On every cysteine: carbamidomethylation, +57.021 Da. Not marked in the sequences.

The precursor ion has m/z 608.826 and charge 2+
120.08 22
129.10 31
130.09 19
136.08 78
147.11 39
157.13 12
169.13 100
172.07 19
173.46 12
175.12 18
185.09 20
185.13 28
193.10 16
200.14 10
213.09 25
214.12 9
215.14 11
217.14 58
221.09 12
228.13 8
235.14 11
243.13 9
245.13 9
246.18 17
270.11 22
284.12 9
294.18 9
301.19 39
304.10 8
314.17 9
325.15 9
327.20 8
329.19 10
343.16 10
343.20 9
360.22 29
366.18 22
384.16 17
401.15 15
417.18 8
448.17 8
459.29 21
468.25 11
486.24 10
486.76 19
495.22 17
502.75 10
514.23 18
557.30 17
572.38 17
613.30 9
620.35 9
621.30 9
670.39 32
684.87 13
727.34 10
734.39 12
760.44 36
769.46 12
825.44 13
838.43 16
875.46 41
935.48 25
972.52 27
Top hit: LMPDGMLVNVK
How sure: 0.99
Also possible: none
Modified residues: none
Formula: C53H93N13O15S2
Cleavages seen: 9 of 10
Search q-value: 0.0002
Source protein: YARHG domain-containing protein (HMPREF0397_1238, D5RDF3)
Protein's organism: Fusobacterium nucleatum
Measured neutral mass: 1215.637 Da
Ion assignments:
129.10 y1-H2O
130.09 y1-NH3
147.11 y1
217.14 a2
245.13 b2
246.18 y2
270.11 int(PDG)
304.10 int(DGM)
327.20 int(LVN)
343.20 y3-NH3
360.22 y3
401.15 int(MPDG)
417.18 int(DGML)
459.29 y4
486.24 a5
486.76 y9²⁺
514.23 b5
572.38 y5
613.30 int(PDGMLV)
760.44 y7
875.46 y8
972.52 y9

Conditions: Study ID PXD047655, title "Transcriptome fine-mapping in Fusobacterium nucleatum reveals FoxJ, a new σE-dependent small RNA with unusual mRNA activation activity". In terms of species, the sample is from Fusobacterium nucleatum subsp. nucleatum ATCC 23726. Enzymatic digestion was performed using trypsin. Recorded with HCD fragmentation (instrument: Orbitrap Fusion).